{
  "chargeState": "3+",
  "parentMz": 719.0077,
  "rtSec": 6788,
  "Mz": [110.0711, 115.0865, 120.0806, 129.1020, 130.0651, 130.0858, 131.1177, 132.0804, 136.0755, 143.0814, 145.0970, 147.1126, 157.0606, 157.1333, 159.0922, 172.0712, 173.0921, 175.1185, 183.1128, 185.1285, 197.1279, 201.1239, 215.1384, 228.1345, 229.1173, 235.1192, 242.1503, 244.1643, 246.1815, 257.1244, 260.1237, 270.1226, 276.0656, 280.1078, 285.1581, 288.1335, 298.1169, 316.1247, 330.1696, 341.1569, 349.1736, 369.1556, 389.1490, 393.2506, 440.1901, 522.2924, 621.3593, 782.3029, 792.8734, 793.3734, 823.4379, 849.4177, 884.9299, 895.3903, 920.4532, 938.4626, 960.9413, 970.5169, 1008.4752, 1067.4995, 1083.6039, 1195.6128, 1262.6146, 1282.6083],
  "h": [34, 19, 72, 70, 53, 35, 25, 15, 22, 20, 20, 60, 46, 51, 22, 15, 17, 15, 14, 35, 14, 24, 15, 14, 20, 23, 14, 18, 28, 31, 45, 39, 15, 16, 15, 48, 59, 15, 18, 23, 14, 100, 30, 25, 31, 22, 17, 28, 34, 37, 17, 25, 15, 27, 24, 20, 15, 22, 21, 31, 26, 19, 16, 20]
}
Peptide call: EWAALGNMSKEDAMVEFVK
Chance of being right: 99%
Not ruled out: none
Elemental formula: C95H147N23O30S2
Precursor error: -5.2 ppm
Bonds covered: 13 of 18
Observed mass: 2154.001 Da
Residues whose order the peaks leave open: E1-W2, G6-S9, A13-M14
Fragment annotation: 369.1556 [b3-18]; 120.0806 [F immonium]; 129.1020 [y1-18]; 147.1126 [y1]; 298.1169 [b2-18]; 157.1333 [internal AL-28]; 288.1335 [a2]; 793.3734 [y14(2+)+i]; 185.1285 [internal AL]; 130.0858 [y1-17]; 792.8734 [y14(2+)]; 1067.4995 [y9]; 440.1901 [b4-18]; 246.1815 [y2]; 849.4177 [y15(2+)]; 393.2506 [y3]; 920.4532 [y17(2+)]; 201.1239 [internal VE-28]; 522.2924 [y4]; 159.0922 [W immonium]; 143.0814 [internal AA]; 938.4626 [y8]; 229.1173 [internal VE]; 1195.6128 [y10]; 115.0865 [internal AA-28]; 823.4379 [y7]; 621.3593 [y5]; 884.9299 [y16(2+)]; 285.1581 [internal LGN]; 172.0712 [internal GN]; 316.1247 [b2]; 242.1503 [internal ALG]; 197.1279 [y3(2+)]

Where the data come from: Sample species: Mus musculus. The proteins had been digested by trypsin. The spectra come from Orbitrap Exploris 480, and fragmentation was by HCD.